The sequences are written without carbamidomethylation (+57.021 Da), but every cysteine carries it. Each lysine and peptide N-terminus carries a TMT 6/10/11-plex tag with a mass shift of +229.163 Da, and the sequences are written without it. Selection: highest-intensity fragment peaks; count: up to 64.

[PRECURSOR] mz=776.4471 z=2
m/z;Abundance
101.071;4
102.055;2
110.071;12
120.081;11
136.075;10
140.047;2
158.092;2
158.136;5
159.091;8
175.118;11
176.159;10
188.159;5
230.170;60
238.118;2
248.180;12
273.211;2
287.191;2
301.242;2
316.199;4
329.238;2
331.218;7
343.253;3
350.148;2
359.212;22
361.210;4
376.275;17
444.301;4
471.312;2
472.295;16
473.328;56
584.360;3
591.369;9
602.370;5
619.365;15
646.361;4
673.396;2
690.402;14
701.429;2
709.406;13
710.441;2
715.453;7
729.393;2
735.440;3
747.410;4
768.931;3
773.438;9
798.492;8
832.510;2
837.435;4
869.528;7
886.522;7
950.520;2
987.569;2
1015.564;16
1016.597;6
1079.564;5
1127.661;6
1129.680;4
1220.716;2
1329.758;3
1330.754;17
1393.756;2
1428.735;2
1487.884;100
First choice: ELFAM[+15.9949]LEPK
Assignment confidence: very high, 99%
Chemical formula: C66[13C]8H120N12[15N]2O19S | Monoisotopic mass: 1550.8784 Da | Mass error: +0.8 ppm | Explained intensity: 53% | Species: Nematostella vectensis | Order not shown by the fragments: none
Peak assignments:
102.055  imm(E)
120.081  imm(F)
230.170  intact tag
331.218  a1
359.212  b1
376.275  y1
444.301  a2
472.295  b2
473.328  y2
584.360  y3-H2O
591.369  a3
602.370  y3
619.365  b3
690.402  b4
715.453  y4
773.438  b5-CH4SO
798.492  y5-CH4SO
837.435  b5
869.528  y6-CH4SO
886.522  b6-CH4SO
950.520  b6
1015.564  b7-CH4SO
1016.597  y7-CH4SO
1079.564  b7
1129.680  y8-CH4SO

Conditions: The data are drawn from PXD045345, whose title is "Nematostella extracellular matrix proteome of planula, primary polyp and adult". Sample species: Nematostella vectensis. The sample: material: decellularized mesoglea (extracellular matrix). Cleaved with trypsin. Data acquired on Q Exactive.